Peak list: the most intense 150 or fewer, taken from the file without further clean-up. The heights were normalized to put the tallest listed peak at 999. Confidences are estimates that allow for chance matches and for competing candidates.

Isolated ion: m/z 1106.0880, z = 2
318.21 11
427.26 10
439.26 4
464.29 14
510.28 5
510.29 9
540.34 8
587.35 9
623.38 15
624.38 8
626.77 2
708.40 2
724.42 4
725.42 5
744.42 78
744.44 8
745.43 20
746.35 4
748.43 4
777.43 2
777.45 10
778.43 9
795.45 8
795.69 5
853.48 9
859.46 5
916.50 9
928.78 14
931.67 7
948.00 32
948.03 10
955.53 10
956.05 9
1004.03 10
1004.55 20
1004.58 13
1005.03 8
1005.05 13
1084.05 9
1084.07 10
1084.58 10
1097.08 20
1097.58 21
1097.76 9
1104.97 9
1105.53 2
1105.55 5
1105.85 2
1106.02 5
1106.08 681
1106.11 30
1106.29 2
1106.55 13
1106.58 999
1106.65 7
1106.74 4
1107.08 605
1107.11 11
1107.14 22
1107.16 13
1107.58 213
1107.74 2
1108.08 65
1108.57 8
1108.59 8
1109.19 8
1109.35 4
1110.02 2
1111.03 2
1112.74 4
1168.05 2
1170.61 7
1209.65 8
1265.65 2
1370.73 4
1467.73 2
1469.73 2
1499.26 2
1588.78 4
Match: TTVHAITATQKTVDGPSGKLW
Estimated confidence: 0.99
Modifications: none
Monoisotopic mass: 2210.1695 Da
Error: -3.7 ppm
From protein: Glyceraldehyde-3-phosphate dehydrogenase (GAPDH, P04406)
Organism: Homo sapiens
Termini: one end was not made by the enzyme
Order not shown by the fragments: T9-V13, G15-K19
Fragment ions: 318.21 y2; 439.26 b4; 510.29 b5; 623.38 b6; 624.38 b6 M+1; 724.42 b7; 744.42 y7; 777.45 b8-H2O; 795.45 b8; 859.46 y8; 948.00 b19++; 955.53 y18++; 1004.03 b20++; 1005.05 y19++; 1097.08 parent-H2O++; 1170.61 y11-NH3; 1467.73 b14; 1469.73 y14-H2O; 1588.78 y15

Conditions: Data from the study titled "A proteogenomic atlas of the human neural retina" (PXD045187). The sample was sourced from Homo sapiens. Digestion was done with chymotrypsin. MS used: timsTOF Pro 2. Fragments were measured at unit resolution, so match them within 0.5 m/z.